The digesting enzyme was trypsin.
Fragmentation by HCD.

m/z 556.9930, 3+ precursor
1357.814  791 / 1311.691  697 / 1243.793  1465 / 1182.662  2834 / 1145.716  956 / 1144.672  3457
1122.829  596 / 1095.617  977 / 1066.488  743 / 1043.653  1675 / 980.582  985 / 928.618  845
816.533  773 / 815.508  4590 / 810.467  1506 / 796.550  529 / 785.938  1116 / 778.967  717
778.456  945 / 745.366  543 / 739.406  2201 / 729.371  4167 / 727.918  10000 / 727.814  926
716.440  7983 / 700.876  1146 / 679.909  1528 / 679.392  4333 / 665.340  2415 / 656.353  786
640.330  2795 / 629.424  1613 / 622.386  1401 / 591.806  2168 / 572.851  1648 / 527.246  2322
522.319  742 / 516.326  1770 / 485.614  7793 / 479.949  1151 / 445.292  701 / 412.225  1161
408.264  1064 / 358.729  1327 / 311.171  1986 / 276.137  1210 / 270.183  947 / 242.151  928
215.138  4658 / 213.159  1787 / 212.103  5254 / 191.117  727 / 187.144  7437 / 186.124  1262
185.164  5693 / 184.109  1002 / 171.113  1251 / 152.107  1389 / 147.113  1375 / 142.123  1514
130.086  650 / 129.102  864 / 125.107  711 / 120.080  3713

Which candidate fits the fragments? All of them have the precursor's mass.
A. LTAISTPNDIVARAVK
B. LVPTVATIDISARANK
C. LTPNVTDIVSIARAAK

The peptide is LTPNVTDIVSIARAAK (C). b and y ions matched in the spectrum: 4 for A, 3 for B and 13 for C.

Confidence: 0.99
Marked peaks: 129.102 y1-H2O | 130.086 y1-NH3 | 147.113 y1 | 187.144 a2 | 215.138 b2 | 311.171 int PNV | 358.729 y7^2+ | 408.264 y8^2+ | 445.292 y4 | 485.614 y14^3+ | 516.326 y5 | 522.319 y10^2+ | 527.246 int PNVTD | 640.330 int PNVTDI | 679.392 y13^2+ | 716.440 y7 | 727.918 y14^2+ | 778.456 y15^2+ | 815.508 y8 | 1144.672 y11